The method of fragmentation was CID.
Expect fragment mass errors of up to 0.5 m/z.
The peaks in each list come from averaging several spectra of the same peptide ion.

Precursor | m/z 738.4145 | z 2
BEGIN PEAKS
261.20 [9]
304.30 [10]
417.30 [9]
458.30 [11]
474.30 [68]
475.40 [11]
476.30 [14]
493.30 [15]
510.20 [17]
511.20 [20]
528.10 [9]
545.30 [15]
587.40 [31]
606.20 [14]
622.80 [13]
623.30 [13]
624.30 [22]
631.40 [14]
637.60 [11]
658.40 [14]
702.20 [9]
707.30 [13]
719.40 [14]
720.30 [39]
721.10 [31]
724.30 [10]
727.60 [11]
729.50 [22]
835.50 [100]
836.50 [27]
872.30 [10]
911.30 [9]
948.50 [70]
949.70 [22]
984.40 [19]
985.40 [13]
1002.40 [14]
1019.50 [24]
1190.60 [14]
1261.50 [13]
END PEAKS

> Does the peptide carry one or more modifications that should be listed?
Negative.

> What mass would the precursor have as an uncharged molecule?
From (m/z − 1.00728) × 2 we get 1474.814 Da.

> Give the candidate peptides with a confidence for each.
LTAGNALTFLGLER, firm

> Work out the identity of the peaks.
304.30 -> y2; 417.30 -> y3; 474.30 -> y4; 587.40 -> y5; 835.50 -> y7; 948.50 -> y8; 1019.50 -> y9; 1190.60 -> y11; 1261.50 -> y12; 631.40 -> y12^2+; 528.10 -> b6; 1002.40 -> b10; 510.20 -> b6-H2O; 511.20 -> b6-NH3; 623.30 -> b7-H2O; 624.30 -> b7-NH3; 724.30 -> b8-H2O; 872.30 -> b9-NH3; 984.40 -> b10-H2O; 729.50 -> p-H2O^2+; 475.40 -> y4 M+1; 836.50 -> y7 M+1; 985.40 -> b10-H2O M+1